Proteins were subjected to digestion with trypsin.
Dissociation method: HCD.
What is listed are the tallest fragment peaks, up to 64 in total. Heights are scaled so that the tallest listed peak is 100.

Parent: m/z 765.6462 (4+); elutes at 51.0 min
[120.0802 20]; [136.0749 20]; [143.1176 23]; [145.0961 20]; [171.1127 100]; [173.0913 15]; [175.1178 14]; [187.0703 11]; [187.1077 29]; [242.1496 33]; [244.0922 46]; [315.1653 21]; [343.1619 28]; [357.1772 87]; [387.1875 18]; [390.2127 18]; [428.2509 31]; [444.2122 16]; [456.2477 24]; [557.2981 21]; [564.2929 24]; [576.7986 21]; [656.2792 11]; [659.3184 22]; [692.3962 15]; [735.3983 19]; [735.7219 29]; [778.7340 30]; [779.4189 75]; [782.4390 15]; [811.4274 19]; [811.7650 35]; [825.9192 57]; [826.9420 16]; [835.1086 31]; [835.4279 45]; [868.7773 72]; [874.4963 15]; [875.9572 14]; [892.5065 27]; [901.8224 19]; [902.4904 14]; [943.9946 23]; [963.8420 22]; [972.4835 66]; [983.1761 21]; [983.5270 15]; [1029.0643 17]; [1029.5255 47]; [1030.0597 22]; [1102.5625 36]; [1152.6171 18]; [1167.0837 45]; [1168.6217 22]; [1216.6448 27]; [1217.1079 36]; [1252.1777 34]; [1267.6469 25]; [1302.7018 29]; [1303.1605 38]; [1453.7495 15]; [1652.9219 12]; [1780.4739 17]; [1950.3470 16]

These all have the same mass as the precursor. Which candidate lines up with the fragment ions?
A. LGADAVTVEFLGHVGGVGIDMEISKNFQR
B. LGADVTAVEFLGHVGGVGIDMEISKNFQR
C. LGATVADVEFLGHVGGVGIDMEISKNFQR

B
For the b and y ions, the match counts are 18 for A, 22 for B and 17 for C.

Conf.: 0.99
Peak annotations: 175.12 y1+ | 564.29 y4+ | 692.40 y5+ | 779.42 y6+ | 390.21 y6++ | 892.51 y7+ | 576.80 y9++ | 825.92 y15++ | 943.99 y17++ | 972.48 y18++ | 1102.56 y20++ | 1167.08 y21++ | 1216.64 y22++ | 811.43 y22+++ | 835.11 y23+++ | 868.78 y24+++ | 963.84 y27+++ | 171.11 b2+ | 242.15 b3+ | 357.18 b4+ | 456.25 b5+ | 557.30 b6+ | 874.50 y7-H2O+ | 143.12 a2+ | 428.25 a5+ | 145.10 int TA-CO | 173.09 int TA | 187.07 int AD | 244.09 int GAD | 343.16 int GADV | 387.19 int ADVT | 120.08 immonium F | 811.77 y22+++ isotope